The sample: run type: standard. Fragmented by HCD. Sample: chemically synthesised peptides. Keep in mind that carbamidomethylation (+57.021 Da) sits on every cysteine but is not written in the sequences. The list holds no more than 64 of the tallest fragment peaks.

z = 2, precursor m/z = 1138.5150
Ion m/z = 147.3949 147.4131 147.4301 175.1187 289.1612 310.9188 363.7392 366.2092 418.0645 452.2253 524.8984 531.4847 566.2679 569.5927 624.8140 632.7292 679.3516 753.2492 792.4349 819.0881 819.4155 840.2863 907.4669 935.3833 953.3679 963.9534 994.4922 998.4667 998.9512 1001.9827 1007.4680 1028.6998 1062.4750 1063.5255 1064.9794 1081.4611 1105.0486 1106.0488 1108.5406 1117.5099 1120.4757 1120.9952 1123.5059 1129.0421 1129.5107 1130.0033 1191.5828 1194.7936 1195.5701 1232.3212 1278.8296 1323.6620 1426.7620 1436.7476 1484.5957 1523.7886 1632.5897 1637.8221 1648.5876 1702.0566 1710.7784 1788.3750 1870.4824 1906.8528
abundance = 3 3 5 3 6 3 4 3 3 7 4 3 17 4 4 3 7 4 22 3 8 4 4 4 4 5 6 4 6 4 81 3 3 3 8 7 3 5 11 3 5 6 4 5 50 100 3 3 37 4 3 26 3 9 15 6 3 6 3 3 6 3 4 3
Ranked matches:
1. FDSCENSLKSNSDLLNYNR	0.99
Molecular formula: C94H146N28O36S
Mass error: -0.9 ppm
Bond coverage: 17 of 18
Measured neutral mass: 2275.015 Da
Fragment matches:
y1 175.1187
y2 289.1612
y3 452.2253
y4 566.2679
y5 679.3516
b6 753.2492
y6 792.4349
y14(2+) 819.4155
b7 840.2863
y7 907.4669
b8 953.3679
y16(2+) 963.9534
y8 994.4922
y17-18(2+) 998.4667
y17-17(2+) 998.9512
y17(2+) 1007.4680
y18(2+) 1064.9794
b9 1081.4611
y9 1108.5406
parent-18(2+) 1129.5107
parent-17(2+) 1130.0033
y10 1195.5701
y11 1323.6620
y12 1436.7476
b13 1484.5957
y13 1523.7886
y14 1637.8221
b15 1710.7784